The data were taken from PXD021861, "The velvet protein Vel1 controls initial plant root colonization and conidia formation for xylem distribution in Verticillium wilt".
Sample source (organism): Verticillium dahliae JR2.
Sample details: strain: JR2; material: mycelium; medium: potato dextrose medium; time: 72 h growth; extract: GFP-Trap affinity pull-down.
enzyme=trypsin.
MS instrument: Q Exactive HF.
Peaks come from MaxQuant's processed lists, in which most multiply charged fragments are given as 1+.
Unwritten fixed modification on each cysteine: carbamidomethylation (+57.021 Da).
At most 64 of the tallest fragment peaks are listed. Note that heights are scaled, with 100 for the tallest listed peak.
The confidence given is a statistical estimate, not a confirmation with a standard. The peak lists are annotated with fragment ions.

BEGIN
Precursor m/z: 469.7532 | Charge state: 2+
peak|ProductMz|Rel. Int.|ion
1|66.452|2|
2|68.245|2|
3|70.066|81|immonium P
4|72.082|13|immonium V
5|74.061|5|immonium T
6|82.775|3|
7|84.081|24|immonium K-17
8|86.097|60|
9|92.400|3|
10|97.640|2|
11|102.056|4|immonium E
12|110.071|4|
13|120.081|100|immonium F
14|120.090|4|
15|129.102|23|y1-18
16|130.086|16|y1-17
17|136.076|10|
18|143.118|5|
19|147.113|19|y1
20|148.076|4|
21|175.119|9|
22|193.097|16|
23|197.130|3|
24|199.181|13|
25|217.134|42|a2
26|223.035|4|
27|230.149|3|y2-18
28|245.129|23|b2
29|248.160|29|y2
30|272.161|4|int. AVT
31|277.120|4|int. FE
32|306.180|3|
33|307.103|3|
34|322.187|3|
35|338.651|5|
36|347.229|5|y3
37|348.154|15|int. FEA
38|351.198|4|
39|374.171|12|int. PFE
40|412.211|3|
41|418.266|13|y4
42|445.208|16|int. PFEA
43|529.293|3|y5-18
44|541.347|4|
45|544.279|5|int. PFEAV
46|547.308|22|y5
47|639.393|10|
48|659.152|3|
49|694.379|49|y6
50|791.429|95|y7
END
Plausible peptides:
1. FPFEAVTK [firm]
Calculated monoisotopic mass: 937.4909 Da; Mass error: +1.0 ppm; Bond coverage: 7 of 7; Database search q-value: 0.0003; Organism: Verticillium dahliae